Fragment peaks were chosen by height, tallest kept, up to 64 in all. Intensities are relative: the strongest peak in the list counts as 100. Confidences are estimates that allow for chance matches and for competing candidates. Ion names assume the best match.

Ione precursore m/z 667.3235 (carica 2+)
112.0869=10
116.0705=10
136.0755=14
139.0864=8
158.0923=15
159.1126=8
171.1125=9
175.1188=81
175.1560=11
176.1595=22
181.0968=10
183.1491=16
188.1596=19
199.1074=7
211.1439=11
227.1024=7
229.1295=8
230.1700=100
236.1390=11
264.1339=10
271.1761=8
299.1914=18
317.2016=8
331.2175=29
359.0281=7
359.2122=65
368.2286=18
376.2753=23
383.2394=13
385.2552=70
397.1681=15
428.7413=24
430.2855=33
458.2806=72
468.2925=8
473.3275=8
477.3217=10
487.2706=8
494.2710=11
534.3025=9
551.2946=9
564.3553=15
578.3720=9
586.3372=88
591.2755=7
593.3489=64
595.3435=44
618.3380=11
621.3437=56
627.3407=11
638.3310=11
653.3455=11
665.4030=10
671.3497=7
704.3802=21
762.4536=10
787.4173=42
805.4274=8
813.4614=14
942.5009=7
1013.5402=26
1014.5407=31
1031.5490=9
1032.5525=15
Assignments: 230.1700 is tag ion | 175.1188 is y1 | 458.2806 is b2 | 385.2552 is y3 | 359.2122 is b1 | 593.3489 is a3 | 621.3437 is b3 | 430.2855 is a2 | 331.2175 is a1 | 704.3802 is b4-64 | 368.2286 is y3-17 | 158.0923 is y1-17 | 136.0755 is immonium Y | 618.3380 is p-98^2 | 112.0869 is immonium R-17 | 271.1761 is y2-17 | 468.2925 is y4-98
Likeliest peptide: (tmt)-EVYM(ox)T(ph)PLR
Certainty: 99%
Could also be: n/a
Mods: a TMT 6/10/11-plex tag on the N-terminus, oxidation on M4 and phosphorylation on T5; Chemical formula: C53[13C]4H94N12[15N]O19PS; Monoisotopic mass: 1332.6352 Da; Explained intensity: 49%; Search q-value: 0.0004; Measured neutral mass: 1332.632 Da; Order not shown by the fragments: M4-T5, P6-L7

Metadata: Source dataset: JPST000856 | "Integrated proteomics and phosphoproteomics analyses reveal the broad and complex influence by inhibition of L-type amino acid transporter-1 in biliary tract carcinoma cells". The origin of the sample is Homo sapiens. Sample conditions: strain: KKU-213; material: biliary tract cancer cells; extract: IMAC phosphopeptide enrichment. The peptides come from proteins digested with trypsin. The spectra were recorded on Q Exactive.